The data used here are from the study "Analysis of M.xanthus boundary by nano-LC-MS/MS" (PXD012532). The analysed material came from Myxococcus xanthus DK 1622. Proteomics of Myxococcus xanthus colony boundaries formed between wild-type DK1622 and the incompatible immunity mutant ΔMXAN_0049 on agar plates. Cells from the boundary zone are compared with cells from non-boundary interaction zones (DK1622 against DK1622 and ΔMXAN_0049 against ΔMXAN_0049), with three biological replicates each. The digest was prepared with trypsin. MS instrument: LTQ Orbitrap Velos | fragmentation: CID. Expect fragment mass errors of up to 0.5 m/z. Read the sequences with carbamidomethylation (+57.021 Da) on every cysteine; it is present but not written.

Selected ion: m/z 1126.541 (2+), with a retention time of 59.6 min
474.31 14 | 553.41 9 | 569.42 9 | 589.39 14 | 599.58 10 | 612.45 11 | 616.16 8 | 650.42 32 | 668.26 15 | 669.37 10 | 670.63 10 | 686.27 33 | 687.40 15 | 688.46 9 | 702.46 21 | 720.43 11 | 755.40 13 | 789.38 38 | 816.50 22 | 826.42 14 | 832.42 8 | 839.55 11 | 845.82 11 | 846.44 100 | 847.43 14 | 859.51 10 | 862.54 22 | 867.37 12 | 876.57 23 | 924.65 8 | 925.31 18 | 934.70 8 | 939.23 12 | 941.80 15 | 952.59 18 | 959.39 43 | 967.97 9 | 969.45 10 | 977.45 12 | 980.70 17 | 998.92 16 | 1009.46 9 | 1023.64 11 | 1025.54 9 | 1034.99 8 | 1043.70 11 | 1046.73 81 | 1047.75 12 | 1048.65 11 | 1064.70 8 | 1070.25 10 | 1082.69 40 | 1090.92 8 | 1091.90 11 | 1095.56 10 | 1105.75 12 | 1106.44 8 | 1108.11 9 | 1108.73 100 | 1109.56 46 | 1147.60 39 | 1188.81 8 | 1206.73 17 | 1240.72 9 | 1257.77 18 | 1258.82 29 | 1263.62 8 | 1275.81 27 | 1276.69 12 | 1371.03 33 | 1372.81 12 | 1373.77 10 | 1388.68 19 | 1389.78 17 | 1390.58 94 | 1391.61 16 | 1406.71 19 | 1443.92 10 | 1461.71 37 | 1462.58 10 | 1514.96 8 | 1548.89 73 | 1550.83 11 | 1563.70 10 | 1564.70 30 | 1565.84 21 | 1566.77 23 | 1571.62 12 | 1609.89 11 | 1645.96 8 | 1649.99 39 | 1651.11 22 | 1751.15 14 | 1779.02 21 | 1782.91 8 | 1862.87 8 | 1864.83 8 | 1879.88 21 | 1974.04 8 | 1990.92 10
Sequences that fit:
  IADTTTTSADQTSLGSLDTEPK, confident
Modifications: none
Chemical formula: C92H154N24O41
Share of listed intensity explained: 49%
Cleavages seen: 15 of 21
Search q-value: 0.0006
Measured neutral mass: 2251.067 Da
Stretches of unproven order: A2-T6, E20-K22
Identified fragments:
  474.31 y4
  589.39 y5
  686.27 b7-H2O
  687.40 b7-H2O iso1
  702.46 y6
  789.38 y7
  846.44 y8
  847.43 y8 iso1
  862.54 b9
  959.39 y9
  977.45 b10
  1046.73 y10
  1047.75 y10 iso1
  1070.25 y21++
  1147.60 y11
  1188.81 b12-H2O
  1206.73 b12
  1275.81 y12
  1276.69 y12 iso1
  1388.68 b14-H2O
  1389.78 b14-H2O iso1
  1390.58 y13
  1391.61 y13 iso1
  1406.71 b14
  1461.71 y14
  1462.58 y14 iso1
  1548.89 y15
  1550.83 b16
  1645.96 b17-H2O
  1649.99 y16
  1651.11 y16 iso1
  1779.02 b18
  1862.87 b19-NH3
  1879.88 b19
  1990.92 b20-H2O